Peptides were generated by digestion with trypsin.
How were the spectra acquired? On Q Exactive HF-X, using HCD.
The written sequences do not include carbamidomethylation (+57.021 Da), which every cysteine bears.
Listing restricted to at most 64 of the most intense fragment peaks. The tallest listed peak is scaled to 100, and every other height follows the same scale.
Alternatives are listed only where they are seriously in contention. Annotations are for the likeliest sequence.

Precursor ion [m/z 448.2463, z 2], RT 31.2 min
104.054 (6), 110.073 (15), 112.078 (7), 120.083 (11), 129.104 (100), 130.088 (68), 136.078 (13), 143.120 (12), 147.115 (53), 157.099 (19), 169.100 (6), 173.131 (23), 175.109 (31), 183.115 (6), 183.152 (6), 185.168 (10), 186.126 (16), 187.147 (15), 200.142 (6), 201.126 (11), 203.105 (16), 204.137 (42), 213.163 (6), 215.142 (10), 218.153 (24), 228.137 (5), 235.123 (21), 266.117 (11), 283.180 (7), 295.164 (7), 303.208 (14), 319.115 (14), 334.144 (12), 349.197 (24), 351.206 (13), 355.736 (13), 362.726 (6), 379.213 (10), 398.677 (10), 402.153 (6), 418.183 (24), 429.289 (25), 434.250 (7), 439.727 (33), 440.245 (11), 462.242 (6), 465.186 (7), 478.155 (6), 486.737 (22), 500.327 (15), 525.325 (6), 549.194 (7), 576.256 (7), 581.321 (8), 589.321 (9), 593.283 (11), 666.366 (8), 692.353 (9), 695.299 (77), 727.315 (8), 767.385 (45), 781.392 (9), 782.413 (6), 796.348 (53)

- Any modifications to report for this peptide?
  Negative.

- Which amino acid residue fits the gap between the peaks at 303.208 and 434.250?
  The interval measures 131.042 and matches methionine (M), residue mass 131.040.

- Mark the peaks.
  147.115 y1
204.137 y2
303.208 y3
434.250 y4
581.321 y5
767.385 y7
186.126 b2
462.242 b4
593.283 b5
692.353 b6
129.104 y1-H2O
130.088 y1-NH3
169.100 b2-NH3
576.256 b5-NH3
334.144 int(GEF)
465.186 int(GEFM)
104.054 immonium M
120.083 immonium F

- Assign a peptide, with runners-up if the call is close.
  KGEFMVGK (99%)

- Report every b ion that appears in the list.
  b2, b4, b5 and b6.

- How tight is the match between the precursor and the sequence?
  The calculated m/z comes out at 448.2389, for an error of +16.4 ppm.

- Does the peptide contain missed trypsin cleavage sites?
  The count is 1, after K1.